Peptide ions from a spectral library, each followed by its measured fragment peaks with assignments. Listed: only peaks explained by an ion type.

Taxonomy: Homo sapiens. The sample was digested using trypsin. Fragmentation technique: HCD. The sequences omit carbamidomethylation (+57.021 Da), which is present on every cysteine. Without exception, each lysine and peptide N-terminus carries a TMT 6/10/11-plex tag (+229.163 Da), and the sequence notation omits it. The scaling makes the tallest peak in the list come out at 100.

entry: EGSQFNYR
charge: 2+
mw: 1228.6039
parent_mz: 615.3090
mass: [230.170,175.119,136.076,120.081,158.092,631.325,871.406,503.263,112.087,359.214,892.440,331.218,778.396]
i: [100.0,76.3,38.9,32.2,25.4,17.9,17.9,13.0,11.7,9.6,9.6,9.1,8.9]
label: ["whole tag","y1","immonium Y","immonium F","y1-NH3","b4","y7","b3","immonium R-NH3","b1","b6","a1","b5"]
P(correct): 98%

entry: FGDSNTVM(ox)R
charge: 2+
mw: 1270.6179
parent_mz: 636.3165
mass: [604.317,230.170,659.347,175.119,549.287,851.410,922.483,750.362,831.396,823.415,349.244,833.400,950.480,158.092,377.239,112.087,722.368,258.156,434.261,157.109,305.128,357.225,932.469,774.374,458.272]
i: [100.0,21.2,20.2,20.0,18.7,15.2,14.9,13.2,8.5,6.9,6.0,5.4,5.3,5.2,4.3,3.2,2.7,2.6,1.8,1.6,1.5,1.5,1.4,1.3,1.2]
label: ["parent-CH4SO 2+","whole tag","y6-CH4SO","y1","b3","b6","a7","b5","y8-CH4SO","a6","a1","b6-H2O","b7","y1-NH3","b1","immonium R-NH3","a5","y2-CH4SO","b2","y1-H2O","y2-NH3","y3-CH4SO","b7-H2O","y7-CH4SO","y4-CH4SO"]
P(correct): 99%

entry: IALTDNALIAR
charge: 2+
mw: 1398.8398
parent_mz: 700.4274
mass: [230.170,175.119,657.404,343.254,315.259,414.291,743.450,857.492,527.375,928.529,158.092,299.171,229.130,185.129,1057.601,246.156,402.161,186.088,301.114,628.424,157.134,230.077,331.124,112.087,640.379,543.361,873.479,359.240,986.560,386.296,342.213,829.497,499.381,1041.610,900.532,772.428,217.082,472.325]
i: [100.0,44.4,29.9,28.1,25.5,22.3,21.3,16.9,15.7,15.3,12.9,12.1,10.7,10.3,9.6,8.7,8.4,7.9,7.3,7.2,6.5,5.6,5.3,4.7,4.5,4.5,4.1,4.0,4.0,4.0,3.3,3.3,2.8,2.8,2.7,2.5,2.5,2.1]
label: ["whole tag","y1","y6","b1","a1","b2","b5","b6","b3","b7","y1-NH3","internal-NAL","y2-NH3","internal-AL","y10","y2","internal-TDNA","internal-NA","internal-DNA","b4","internal-AL-CO","internal-DN","internal-TDN","immonium R-NH3","y6-NH3","y5","y8","y3","y9","a2","y3-NH3","a6","a3","b8","a7","y7","internal-TD","y4"]
P(correct): 99%

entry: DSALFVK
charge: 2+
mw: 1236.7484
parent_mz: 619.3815
mass: [230.171,616.350,503.266,376.276,432.229,345.196,475.270,763.416,120.081,404.235,622.412,475.345,588.353,272.160,862.486]
i: [100.0,48.8,46.1,39.9,32.0,31.1,25.3,25.2,21.4,16.2,14.9,13.4,12.5,8.6,8.4]
label: ["whole tag","b4","b3","y1","b2","b1","a3","b5","immonium F","a2","y3","y2","a4","internal-SAL","b6"]
P(correct): 99%